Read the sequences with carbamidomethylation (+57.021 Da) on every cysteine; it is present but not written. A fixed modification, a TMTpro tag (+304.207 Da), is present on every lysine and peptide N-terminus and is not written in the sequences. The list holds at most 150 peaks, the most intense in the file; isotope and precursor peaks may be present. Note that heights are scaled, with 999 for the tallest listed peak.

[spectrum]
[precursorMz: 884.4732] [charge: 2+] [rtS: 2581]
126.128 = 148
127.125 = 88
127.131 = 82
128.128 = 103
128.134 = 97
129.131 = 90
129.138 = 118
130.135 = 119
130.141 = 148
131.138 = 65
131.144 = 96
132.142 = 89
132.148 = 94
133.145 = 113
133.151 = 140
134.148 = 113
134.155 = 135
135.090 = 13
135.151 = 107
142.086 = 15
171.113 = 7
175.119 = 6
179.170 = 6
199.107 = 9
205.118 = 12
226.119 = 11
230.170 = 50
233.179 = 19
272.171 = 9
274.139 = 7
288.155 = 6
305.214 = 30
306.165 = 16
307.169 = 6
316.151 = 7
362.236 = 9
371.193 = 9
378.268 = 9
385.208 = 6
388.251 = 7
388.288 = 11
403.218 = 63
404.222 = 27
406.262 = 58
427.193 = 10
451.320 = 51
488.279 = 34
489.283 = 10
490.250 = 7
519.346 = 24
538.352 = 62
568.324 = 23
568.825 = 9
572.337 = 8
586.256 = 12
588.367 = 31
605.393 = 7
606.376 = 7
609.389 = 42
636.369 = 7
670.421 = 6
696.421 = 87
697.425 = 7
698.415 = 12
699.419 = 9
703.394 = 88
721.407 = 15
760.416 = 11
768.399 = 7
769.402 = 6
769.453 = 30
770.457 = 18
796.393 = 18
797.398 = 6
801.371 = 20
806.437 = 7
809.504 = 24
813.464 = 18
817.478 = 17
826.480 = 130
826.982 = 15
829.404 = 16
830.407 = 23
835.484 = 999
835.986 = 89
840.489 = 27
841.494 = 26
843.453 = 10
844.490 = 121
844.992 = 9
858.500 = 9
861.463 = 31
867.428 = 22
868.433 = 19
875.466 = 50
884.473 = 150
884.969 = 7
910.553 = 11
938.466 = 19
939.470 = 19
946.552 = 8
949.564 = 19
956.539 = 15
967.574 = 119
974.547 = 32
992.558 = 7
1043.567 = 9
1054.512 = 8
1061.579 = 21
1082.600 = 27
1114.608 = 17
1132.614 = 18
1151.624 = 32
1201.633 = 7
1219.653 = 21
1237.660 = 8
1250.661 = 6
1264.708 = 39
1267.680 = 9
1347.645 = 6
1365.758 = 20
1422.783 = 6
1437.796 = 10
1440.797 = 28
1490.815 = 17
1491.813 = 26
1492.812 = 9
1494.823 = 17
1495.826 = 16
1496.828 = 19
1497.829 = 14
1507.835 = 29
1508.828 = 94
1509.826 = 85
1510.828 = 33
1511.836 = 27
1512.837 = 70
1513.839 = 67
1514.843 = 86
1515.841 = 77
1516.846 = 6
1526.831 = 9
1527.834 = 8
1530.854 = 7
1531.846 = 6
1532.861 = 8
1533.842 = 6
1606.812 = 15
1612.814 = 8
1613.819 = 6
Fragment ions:
- 451.320: y1+ +K
- 538.352: y2+ +S
- 609.389: y3+ +A
- 696.421: y4+ +S
- 809.504: y5+ +I
- 910.553: y6+ +T
- 967.574: y7+ +G
- 1082.600: y8+ +D
- 406.262: b1+ +T
- 519.346: b2+ +I
- 801.371: b4+ +S(ph)D
- 949.564: y7-H2O+
- 1151.624: y9-H3PO4+
- 1264.708: y10-H3PO4+
- 588.367: b3-H3PO4+
- 703.394: b4-H3PO4+
- 760.416: b5-H3PO4+
- 861.463: b6-H3PO4+
- 974.547: b7-H3PO4+
- 1054.512: b7-H2O+
- 1061.579: b8-H3PO4+
- 1132.614: b9-H3PO4+
- 1219.653: b10-H3PO4+
- 378.268: a1+
- 835.484: p-H3PO4++
- 875.466: p-H2O++
- 884.473: p++
- 305.214: tag ion
- 126.128: reporter ion
- 127.125: reporter ion
- 127.131: reporter ion
- 128.128: reporter ion
- 128.134: reporter ion
- 129.131: reporter ion
- 129.138: reporter ion
- 130.135: reporter ion
- 130.141: reporter ion
- 131.138: reporter ion
- 131.144: reporter ion
- 132.142: reporter ion
- 132.148: reporter ion
- 133.145: reporter ion
- 133.151: reporter ion
- 134.148: reporter ion
- 134.155: reporter ion
- 135.151: reporter ion
- 697.425: y4+ isotope
- 835.986: p-H3PO4++ isotope
- 884.969: p++ isotope
Ranked matches:
#1 TIS(ph)DGTISASK: 0.99
Formula: C60[13C]14H129N14[15N]4O28P | Bond coverage: 10 of 10 | Residues whose order the peaks leave open: none

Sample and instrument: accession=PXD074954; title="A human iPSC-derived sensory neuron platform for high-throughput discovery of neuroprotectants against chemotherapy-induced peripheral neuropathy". The analysed material came from Homo sapiens. Sample details: run type: fraction series; extract: Fe-NTA phosphopeptide enrichment; fraction: 21. Digest: trypsin. Mass spectrometer: Orbitrap Ascend. Fragmentation method: HCD.